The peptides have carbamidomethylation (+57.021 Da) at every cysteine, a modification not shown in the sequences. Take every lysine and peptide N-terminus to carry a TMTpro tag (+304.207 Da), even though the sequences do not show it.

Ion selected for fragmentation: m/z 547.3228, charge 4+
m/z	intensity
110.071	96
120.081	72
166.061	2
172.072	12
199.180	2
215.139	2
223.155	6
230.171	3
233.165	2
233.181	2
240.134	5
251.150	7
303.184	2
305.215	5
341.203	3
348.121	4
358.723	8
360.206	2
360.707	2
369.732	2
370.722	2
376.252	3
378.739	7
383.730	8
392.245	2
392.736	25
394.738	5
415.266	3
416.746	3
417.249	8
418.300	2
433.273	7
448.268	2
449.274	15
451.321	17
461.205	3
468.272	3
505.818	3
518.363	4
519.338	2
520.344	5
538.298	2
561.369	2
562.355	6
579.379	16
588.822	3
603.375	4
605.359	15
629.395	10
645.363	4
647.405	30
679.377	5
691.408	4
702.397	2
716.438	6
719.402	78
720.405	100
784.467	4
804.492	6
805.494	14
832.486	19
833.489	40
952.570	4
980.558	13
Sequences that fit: {"AGLTHIITMDLHQK": 0.50, "AGLTHLITMDLHQK": 0.50}
Leucine and isoleucine cannot be told apart here.
Observed mass: 2185.262 Da
Matched peaks (first sequence):
110.071,H immonium
647.405,b4
392.736,b5++
451.321,y1
579.379,y2
449.274,b6++
629.395,b4-H2O
358.723,y3++
383.730,b5-H2O++
433.273,b2
562.355,y2-NH3
716.438,y3
679.377,b10++
305.215,tag ion
784.467,b5
645.363,y8++
348.121,internal-TMD
518.363,a3
588.822,y7++
468.272,y9+++
461.205,internal-ITMD
505.818,b7++
376.252,b1
415.266,y4++
561.369,y2-H2O
538.298,y6++

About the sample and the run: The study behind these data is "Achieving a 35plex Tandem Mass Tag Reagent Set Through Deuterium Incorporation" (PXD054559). The biological source of the sample is Homo sapiens. Recorded for this sample: material: cells. Cleaved with trypsin. The experiment used HCD for fragmentation.